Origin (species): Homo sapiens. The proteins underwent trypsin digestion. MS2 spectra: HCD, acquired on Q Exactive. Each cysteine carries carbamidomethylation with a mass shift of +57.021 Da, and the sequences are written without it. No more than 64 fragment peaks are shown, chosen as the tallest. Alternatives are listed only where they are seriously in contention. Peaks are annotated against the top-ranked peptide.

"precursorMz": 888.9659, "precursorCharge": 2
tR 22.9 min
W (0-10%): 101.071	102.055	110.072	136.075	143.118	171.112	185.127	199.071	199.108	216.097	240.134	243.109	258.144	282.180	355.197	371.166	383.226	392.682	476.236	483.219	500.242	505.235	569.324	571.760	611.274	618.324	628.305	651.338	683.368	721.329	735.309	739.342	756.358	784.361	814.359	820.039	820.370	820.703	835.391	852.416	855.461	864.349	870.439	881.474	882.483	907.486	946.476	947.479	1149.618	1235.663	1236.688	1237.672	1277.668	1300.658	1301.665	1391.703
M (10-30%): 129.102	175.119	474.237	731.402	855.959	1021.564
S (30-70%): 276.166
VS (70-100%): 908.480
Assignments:
y(1) +R(+10.01): 185.127
y(2) +P: 282.180
y(3) +T: 383.226
y(5) +SV: 569.324
y(6) +N: 683.368
y(8) +PQ: 908.480
y(9) +I: 1021.564
y(10) +Q: 1149.618
y(11) +Q: 1277.668
y(12) +N: 1391.703
b(2) +GL: 171.112
b(3) +S: 258.144
b(5) +QN: 500.242
b(6) +Q: 628.305
b(7) +Q: 756.358
b(3)-H2O: 240.134
b(5)-NH3: 483.219
b(6)-NH3: 611.274
b(7)-NH3: 739.342
b(8)-NH3: 852.416
a(2): 143.118
internal-TP: 199.108
internal-SQ: 216.097
internal-QN: 243.109
internal-QNQ: 371.166
immonium Q: 101.071
Putative IDs:
* GLSQNQQIPQNSVTPR(+10.01)	0.99
Modifications: a heavy SILAC label on R16
Formula: C67[13C]6H123N21[15N]4O26
Precursor error: +1.1 ppm
Share of listed intensity explained: 48%
Backbone bonds with an ion: 12 of 15
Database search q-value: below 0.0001
Source protein: Protein ELYS (AHCTF1, Q8WYP5)
Protein positions: 1795-1810
Protein's organism: Homo sapiens
Neutral mass: 1775.917 Da
Residues whose order the peaks leave open: G1-L2, P9-Q10, S12-V13